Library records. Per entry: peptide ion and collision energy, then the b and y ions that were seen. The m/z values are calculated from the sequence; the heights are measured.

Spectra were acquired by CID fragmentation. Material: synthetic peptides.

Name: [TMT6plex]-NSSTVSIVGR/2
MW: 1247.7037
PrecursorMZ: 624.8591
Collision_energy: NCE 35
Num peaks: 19
175.119 2 y1
232.140 8 y2
266.166 1 y5 2+
331.209 14 y3
344.213 50 b1
431.245 31 b2
444.293 14 y4
518.277 24 b3
531.325 35 y5
619.325 9 b4
630.393 13 y6
718.393 60 b5
731.441 32 y7
805.425 100 b6
818.473 61 y8
905.505 96 y9
918.509 76 b7
1017.578 57 b8
1074.599 55 b9

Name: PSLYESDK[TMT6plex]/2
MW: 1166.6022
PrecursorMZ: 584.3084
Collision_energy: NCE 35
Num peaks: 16
185.092 6 b2
298.176 21 b3
376.276 59 y1
435.724 3 y5 2+
461.239 18 b4
491.303 34 y2
492.266 16 y6 2+
535.782 6 y7 2+
578.335 57 y3
590.282 5 b5
677.314 7 b6
707.377 100 y4
792.341 13 b7
870.441 68 y5
983.525 18 y6
1070.557 7 y7

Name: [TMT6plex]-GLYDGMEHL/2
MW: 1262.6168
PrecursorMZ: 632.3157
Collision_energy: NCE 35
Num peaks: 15
269.161 10 y2
398.203 2 y3
400.276 12 b2
489.223 1 y8 2+
529.244 10 y4
563.339 3 b3
566.768 100 b8 2+
586.265 17 y5
678.366 29 b4
701.292 2 y6
735.387 5 b5
864.356 1 y7
866.428 12 b6
977.440 1 y8
995.471 52 b7